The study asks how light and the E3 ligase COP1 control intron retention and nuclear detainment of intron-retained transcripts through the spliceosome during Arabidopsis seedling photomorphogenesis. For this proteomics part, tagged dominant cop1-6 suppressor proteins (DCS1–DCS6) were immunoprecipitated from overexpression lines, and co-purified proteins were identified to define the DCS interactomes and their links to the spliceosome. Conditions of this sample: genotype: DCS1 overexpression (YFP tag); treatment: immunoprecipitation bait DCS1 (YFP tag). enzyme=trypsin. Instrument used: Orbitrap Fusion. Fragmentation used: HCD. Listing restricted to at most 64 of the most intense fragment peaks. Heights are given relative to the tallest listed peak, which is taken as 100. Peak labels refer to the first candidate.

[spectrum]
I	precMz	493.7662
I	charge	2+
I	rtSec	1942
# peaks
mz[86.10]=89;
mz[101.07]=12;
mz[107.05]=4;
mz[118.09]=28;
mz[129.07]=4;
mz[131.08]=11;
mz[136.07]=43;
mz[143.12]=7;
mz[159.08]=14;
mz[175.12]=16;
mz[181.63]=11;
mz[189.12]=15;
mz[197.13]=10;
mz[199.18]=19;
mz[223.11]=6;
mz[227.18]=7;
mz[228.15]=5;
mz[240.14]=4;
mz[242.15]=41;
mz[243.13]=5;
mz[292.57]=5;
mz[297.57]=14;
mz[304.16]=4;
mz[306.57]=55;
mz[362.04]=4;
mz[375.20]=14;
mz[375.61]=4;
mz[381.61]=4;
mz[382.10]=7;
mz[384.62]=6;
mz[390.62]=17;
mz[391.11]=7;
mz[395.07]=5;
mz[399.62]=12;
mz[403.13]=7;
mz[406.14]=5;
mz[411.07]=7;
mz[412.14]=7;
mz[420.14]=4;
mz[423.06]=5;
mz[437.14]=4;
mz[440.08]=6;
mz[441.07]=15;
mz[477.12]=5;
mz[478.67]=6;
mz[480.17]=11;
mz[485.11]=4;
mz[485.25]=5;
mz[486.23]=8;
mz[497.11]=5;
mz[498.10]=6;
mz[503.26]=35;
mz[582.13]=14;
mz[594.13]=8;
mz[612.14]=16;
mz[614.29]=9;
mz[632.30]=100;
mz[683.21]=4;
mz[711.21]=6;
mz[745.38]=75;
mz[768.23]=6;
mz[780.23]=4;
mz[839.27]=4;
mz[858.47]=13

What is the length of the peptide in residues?
9 residues long.

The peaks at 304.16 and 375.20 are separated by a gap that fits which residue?
Taking the difference yields 71.04, in agreement with alanine (A), residue mass 71.04.

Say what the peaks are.
y1 at 175.12; y2 at 304.16; y3 at 375.20; y4 at 503.26; y5 at 632.30; y6 at 745.38; y7 at 858.47; b2 at 129.07; b3 at 242.15; y4-NH3 at 486.23; y5-H2O at 614.29; a2 at 101.07; precursor-NH3++ at 485.25; internal LL-CO at 199.18; internal LL at 227.18; internal LE at 243.13; imm L/I at 86.10

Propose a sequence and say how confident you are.
GALLEQAER
Assignment confidence: 0.99

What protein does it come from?
T-complex protein 1 subunit epsilon (CCT5, O04450), residues 110 to 118; it is shared, with other genes numbering 1.

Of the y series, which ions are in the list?
y1, y2, y3, y4, y5, y6 and y7.

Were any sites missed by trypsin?
No missed cleavages.